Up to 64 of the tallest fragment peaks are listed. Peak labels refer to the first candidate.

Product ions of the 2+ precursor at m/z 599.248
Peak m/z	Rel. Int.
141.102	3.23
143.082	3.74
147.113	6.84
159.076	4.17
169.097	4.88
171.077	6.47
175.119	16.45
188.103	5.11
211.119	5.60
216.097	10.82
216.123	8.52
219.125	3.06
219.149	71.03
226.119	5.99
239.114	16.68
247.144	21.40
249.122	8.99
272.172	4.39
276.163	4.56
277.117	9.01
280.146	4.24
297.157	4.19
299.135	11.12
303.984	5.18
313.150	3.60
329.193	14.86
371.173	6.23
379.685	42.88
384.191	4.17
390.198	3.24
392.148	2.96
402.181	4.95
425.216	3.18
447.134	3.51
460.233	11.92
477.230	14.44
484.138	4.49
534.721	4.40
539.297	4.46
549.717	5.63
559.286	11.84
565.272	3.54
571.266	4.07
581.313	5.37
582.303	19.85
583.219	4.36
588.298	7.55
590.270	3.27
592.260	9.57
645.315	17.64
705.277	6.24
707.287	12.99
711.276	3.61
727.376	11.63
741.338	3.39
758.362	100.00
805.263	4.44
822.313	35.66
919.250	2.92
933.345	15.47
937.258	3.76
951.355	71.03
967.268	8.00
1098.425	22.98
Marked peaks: {"147.113": "y1 +K", "390.198": "y3 +NE", "477.230": "y4 +S", "592.260": "y5 +D", "707.287": "y6 +D", "822.313": "y7 +D", "951.355": "y8 +E", "1098.425": "y9 +F", "549.717": "y9²⁺", "247.144": "b2 +VF", "933.345": "y8-H2O", "219.149": "a2", "392.148": "internal FED"}
Rank 1: VFEDDDSNEK
Posterior probability: 99%
PTMs: none; Formula: C49H72N12O23; Calculated mass: 1196.4833 Da; Share of listed intensity explained: 38%; Bond coverage: 8 of 9; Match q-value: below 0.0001; Protein: 17S U2 SnRNP complex component HTATSF1 (HTATSF1, A0A3Q1ML81); Residues: 714-723; Organism: Bos taurus; Observed mass: 1196.481 Da; Stretches of unproven order: N8-E9

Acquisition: The sample comes from Bos taurus. Experimental condition: material: testes parenchyma. Proteins were subjected to digestion with trypsin. Spectra from Q Exactive, fragmentation method HCD.